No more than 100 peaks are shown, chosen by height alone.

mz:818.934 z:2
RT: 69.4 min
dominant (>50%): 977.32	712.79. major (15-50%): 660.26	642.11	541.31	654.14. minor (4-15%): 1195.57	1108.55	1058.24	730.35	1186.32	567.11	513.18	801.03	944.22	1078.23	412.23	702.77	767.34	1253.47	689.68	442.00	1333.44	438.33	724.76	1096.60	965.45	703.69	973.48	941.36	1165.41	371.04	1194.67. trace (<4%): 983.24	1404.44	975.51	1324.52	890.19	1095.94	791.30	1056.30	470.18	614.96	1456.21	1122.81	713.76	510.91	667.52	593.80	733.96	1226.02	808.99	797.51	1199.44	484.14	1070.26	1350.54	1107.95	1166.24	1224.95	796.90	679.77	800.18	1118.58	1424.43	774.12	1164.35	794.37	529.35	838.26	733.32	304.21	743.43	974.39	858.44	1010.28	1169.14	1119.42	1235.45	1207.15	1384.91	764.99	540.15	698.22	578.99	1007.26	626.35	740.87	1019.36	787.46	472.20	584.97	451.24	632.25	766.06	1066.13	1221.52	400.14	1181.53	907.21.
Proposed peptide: VAAAESMPLLLEC[+57.0215]AR[+6.0201], 99%
Theoretical neutral mass: 1635.8420 Da
Matched intensity: 38%
Cleavages seen: 8 of 14
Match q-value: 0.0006
Species: Mus musculus
Observed mass: 1635.853 Da
Identified fragments:
977.32 → y8
660.26 → b7
642.11 → b7-H2O
541.31 → y4
654.14 → y5
1195.57 → y10
1108.55 → y9
412.23 → y3
767.34 → y6
1096.60 → b11
965.45 → b10-H2O
1324.52 → y11
529.35 → b6

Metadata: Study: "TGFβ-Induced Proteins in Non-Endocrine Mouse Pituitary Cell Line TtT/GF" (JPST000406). The biological source of the sample is Mus musculus. Sample details: strain: TtT/GF; material: cultured cells; silac mix: vehicle (light) and SB431542 TGFβ receptor I inhibitor (heavy); fraction: fraction 3. Protease for the digest: trypsin. Source instrument: LTQ Orbitrap. Fragments were measured at unit resolution, so match them within 0.5 m/z.